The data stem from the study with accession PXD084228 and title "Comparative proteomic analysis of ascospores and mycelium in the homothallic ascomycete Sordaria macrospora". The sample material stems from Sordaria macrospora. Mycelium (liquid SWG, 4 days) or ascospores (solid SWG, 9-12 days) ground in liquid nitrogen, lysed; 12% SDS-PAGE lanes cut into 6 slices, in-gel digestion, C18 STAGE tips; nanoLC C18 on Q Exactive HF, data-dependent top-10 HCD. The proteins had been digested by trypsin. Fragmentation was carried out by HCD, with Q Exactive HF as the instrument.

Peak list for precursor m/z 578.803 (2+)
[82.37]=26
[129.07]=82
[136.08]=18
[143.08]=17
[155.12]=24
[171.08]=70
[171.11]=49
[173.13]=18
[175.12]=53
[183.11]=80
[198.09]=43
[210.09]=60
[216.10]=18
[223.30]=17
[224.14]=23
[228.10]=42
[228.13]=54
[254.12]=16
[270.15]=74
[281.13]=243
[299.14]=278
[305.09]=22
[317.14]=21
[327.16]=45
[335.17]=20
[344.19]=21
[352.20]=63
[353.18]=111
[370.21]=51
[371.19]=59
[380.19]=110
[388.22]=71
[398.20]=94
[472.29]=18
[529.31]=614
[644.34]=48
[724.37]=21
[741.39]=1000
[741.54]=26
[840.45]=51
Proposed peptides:
#1 AGSTVPDGPVTR	secure, 99%
Modifications: none
Chemical formula: C48H81N15O18
Calculated monoisotopic mass: 1155.5884 Da
Bonds covered: 8 of 11
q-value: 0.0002
Protein match: Adenylyl cyclase-associated protein (SMACR_01847, A0A8S9A8E0)
Protein positions: 332-343
Precursor neutral mass: 1155.591 Da
Identified fragments: 129.07 [b(2)]; 175.12 [y(1)]; 198.09 [b(3)-H2O]; 216.10 [b(3)]; 299.14 [b(4)-H2O]; 317.14 [b(4)]; 371.19 [y(7)++]; 398.20 [b(5)-H2O]; 472.29 [y(4)]; 529.31 [y(5)]; 644.34 [y(6)]; 724.37 [y(7)-NH3]; 741.39 [y(7)]; 840.45 [y(8)]